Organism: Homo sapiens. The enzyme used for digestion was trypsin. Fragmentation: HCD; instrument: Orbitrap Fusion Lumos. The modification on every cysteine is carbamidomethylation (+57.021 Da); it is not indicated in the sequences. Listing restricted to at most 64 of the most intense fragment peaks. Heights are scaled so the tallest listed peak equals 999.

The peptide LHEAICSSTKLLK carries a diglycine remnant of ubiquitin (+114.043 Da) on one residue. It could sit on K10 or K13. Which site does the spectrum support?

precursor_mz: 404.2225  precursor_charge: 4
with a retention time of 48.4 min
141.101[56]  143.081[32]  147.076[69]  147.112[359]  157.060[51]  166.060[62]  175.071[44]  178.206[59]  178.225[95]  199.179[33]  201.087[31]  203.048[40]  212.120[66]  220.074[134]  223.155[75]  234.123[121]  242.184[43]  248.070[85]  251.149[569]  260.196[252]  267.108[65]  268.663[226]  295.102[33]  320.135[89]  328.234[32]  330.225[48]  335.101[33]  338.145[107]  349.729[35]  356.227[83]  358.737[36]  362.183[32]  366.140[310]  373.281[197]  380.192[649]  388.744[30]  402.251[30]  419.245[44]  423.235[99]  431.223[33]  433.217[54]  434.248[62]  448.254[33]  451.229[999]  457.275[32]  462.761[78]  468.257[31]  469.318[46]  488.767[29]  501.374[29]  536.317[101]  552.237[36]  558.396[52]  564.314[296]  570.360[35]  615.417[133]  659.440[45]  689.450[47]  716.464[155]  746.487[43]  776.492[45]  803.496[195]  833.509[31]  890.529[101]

The site of modification is K10; the peptide is LHEAICSSTK[GG]LLK. The fragment evidence, y1+ at 147.112, y2+ at 260.196 and y3+ at 373.281, agrees with K10 but not with K13.

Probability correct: 99%
Fragment matches: 147.112 = y1+; 260.196 = y2+; 373.281 = y3+; 615.417 = y4+; 716.464 = y5+; 358.737 = y5++; 803.496 = y6+; 402.251 = y6++; 890.529 = y7+; 251.149 = b2+; 380.192 = b3+; 451.229 = b4+; 564.314 = b5+; 242.184 = y2-H2O+; 349.729 = y5-H2O++; 362.183 = b3-H2O+; 433.217 = b4-H2O+; 223.155 = a2+; 423.235 = a4+; 536.317 = a5+; 147.076 = internal SS-CO; 157.060 = internal SS-H2O; 175.071 = internal SS; 201.087 = internal EA; 220.074 = internal CS-CO; 248.070 = internal CS; 267.108 = internal HE; 320.135 = internal HEA-H2O; 328.234 = internal K[GG]L-CO; 335.101 = internal CSS; 338.145 = internal HEA; 356.227 = internal K[GG]L; 431.223 = internal STK[GG]; 457.275 = internal TK[GG]L; 570.360 = internal TK[GG]LL